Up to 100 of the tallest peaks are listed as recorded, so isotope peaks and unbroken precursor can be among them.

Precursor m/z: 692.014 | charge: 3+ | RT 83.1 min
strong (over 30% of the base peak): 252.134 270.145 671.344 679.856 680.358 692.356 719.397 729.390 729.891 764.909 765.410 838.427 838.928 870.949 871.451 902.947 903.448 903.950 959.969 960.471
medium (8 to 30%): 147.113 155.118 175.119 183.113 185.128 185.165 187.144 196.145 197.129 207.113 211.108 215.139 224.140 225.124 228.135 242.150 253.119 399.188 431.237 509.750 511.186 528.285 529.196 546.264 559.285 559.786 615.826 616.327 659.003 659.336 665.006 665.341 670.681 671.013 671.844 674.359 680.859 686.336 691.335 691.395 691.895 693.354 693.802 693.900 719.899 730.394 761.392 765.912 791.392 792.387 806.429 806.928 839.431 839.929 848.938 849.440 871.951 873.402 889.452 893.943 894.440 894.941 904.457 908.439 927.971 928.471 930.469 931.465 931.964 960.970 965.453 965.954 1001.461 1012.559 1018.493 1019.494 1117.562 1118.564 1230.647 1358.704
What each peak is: none
Putative IDs: unidentified

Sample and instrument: Species: Drosophila melanogaster. Sample conditions: strain: S2R+; material: cells; silac mix: Hakai knockdown (heavy) vs lacZ control knockdown (light), forward. The sample was digested using trypsin. Acquisition details: instrument Q Exactive Plus, fragmentation HCD.